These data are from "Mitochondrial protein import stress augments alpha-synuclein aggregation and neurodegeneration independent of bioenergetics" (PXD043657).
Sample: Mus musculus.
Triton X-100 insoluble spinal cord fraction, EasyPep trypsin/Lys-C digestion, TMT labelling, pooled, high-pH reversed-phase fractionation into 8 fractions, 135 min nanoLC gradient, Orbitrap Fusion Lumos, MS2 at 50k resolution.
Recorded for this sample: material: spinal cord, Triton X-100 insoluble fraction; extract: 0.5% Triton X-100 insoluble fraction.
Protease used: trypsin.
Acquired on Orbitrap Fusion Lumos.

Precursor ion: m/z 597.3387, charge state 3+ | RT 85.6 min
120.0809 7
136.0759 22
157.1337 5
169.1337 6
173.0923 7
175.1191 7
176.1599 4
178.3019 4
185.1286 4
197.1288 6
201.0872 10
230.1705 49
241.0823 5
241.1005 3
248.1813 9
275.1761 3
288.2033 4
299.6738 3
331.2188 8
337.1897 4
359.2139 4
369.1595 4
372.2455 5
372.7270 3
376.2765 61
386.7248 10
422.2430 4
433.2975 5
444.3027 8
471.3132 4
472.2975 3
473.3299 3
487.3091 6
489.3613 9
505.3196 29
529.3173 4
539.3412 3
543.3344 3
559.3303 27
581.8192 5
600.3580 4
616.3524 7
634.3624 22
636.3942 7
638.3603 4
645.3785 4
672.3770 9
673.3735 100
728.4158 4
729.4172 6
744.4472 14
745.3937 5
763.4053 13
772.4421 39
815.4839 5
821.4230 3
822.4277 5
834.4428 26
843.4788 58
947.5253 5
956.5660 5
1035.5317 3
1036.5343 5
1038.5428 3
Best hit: [TMT6plex]-TLDNVAIAEEEK[TMT6plex], probability 99%
Theoretical neutral mass: 1788.9875 Da; Precursor mass error: +3.8 ppm; Share of listed intensity explained: 71%; Bonds covered: 11 of 11; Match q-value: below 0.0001; From protein: (E3-independent) E2 ubiquitin-conjugating enzyme UBE2O (Ube2o, Q6ZPJ3); Observed mass: 1788.994 Da
Annotation: 157.1337 int(AI-CO) | 173.0923 int(AE-CO) | 185.1286 int(AI) | 201.0872 int(AE) | 230.1705 tag ion | 331.2188 b1 | 376.2765 y1 | 444.3027 b2 | 487.3091 y2-H2O | 505.3196 y2 | 559.3303 b3 | 616.3524 y3-H2O | 634.3624 y3 | 645.3785 a4 | 673.3735 b4 | 744.4472 a5 | 745.3937 y4-H2O | 763.4053 y4 | 772.4421 b5 | 815.4839 a6 | 834.4428 y5 | 843.4788 b6 | 947.5253 y6 | 956.5660 b7